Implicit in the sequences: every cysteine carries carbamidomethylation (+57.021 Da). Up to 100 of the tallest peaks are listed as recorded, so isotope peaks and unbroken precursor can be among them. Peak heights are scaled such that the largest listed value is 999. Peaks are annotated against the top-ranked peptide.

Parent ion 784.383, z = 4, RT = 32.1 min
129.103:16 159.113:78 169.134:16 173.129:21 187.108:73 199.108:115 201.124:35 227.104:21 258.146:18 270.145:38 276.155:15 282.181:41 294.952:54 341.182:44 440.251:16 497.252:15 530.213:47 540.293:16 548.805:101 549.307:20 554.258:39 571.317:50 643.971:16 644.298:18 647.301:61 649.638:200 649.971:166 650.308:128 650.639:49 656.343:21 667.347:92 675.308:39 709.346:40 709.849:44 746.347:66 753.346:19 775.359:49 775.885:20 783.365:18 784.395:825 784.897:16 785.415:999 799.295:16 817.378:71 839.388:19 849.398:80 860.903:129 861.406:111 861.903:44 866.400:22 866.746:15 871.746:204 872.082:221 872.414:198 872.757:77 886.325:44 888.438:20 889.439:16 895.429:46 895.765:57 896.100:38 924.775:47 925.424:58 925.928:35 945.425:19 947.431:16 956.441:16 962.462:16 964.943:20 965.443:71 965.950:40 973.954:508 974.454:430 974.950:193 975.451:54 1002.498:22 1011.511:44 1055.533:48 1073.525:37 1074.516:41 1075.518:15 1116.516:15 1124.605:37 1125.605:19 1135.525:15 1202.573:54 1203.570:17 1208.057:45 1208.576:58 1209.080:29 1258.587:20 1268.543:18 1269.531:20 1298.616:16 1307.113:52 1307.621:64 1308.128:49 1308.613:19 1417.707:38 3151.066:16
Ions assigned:
ion	m/z
y2	276.155
y5	647.301
y6	775.359
y7	888.438
y8	1002.498
y9	1073.525
y10	1202.573
y12	1417.707
y12 2+	709.346
y14 2+	817.378
y15 2+	860.903
y16 2+	925.424
y17 2+	973.954
y17 3+	649.638
b2	187.108
y1-H2O	129.103
y2-H2O	258.146
y9-H2O	1055.533
y17-H2O 2+	964.943
y17-NH3 2+	965.443
y22-H2O 2+	1208.057
y22-NH3 2+	1208.576
b3-H2O	282.181
b5-H2O	440.251
b11-CH4SO	1011.511
b12-CH4SO	1124.605
a2	159.113
int. SL-CO	173.129
int. PE-CO	199.108
int. SL	201.124
int. PE	227.104
int. PESTD	530.213
y17 3+ 13C	649.971
y17 3+ 13C2	650.308
y17 3+ 13C3	650.639
y12 2+ 13C	709.849
y15 2+ 13C	861.406
y15 2+ 13C2	861.903
y7 13C	889.439
y16 2+ 13C	925.928
y17-NH3 2+ 13C	965.950
y17 2+ 13C	974.454
y17 2+ 13C2	974.950
y17 2+ 13C3	975.451
b12-CH4SO 13C	1125.605
y10 13C	1203.570
y22-NH3 2+ 13C	1209.080
Top hit: VSLSAPM[Oxidation]TTNGLPESTDSKEANLQQNEEK
Reliability: almost certain, 99%
Modified residues: oxidation on M7
Molecular formula: C128H212N36O53S
Intensity explained: 46%
Backbone bonds with an ion: 13 of 28
Taxon: Homo sapiens
Measured neutral mass: 3133.503 Da

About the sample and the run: This one is from Homo sapiens. Protease for the digest: trypsin. Fragmentation used: HCD.